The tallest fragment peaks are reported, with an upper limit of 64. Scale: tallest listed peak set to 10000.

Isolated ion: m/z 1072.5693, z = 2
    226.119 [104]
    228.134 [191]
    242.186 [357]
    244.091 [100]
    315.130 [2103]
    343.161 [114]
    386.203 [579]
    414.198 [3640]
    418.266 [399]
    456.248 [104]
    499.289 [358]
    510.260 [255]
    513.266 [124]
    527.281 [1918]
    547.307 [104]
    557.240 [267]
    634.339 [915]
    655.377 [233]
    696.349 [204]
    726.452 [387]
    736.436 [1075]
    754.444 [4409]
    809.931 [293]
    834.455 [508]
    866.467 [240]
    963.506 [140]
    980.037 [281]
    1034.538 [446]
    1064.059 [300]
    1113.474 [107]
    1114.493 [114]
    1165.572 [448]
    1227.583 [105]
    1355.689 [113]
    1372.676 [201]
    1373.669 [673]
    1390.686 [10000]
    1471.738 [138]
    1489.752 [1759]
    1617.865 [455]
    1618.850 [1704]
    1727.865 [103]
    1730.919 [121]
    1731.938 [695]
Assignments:
y4+	418.266
y5+ +E	547.307
y6+ +S	634.339
y8+ +SI	834.455
y9+ +E	963.506
y10+ +A	1034.538
y11+ +M	1165.572
y13+ +PQ	1390.686
y14+ +V	1489.752
y16+ +IK	1730.919
b3+ +ADQ	315.130
b4+ +V	414.198
b5+ +I	527.281
b6+ +K	655.377
b7+ +V	754.444
y2-H2O+	242.186
y13-H2O+	1372.676
y13-NH3+	1373.669
y14-H2O+	1471.738
b5-NH3+	510.260
b7-H2O+	736.436
a4+	386.203
a5+	499.289
a7+	726.452
parent-NH3++	1064.059
int(PQ)	226.119
int(QV)	228.134
int(DQ)	244.091
int(DQV)	343.161
int(DQVI)	456.248
int(PQMAE)	557.240
Suggested sequence: ADQVIKVPQMAESISEGTLK
Match probability: 0.99
Other contenders: none
PTMs: none; Calculated mass: 2143.1195 Da; Bonds covered: 12 of 19; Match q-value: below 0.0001; Protein: dihydrolipoyllysine-residue succinyltransferase (SMACR_08326, A0A8S8ZL88); Location: 39-58; Species: Sordaria macrospora; Neutral mass: 2143.124 Da; Cleavage: one end was not made by the enzyme; Residues whose order the peaks leave open: A1-Q3, P8-Q9, S13-I14, G17-K20

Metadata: Source organism: Sordaria macrospora. Conditions of this sample: strain: R19027 (wild type); genotype: wild type; genome: PRJNA391581; material: mycelium; time: 7 days; medium: BMM liquid medium; method: trypsin digestion, pH 8. Protease for the digest: trypsin.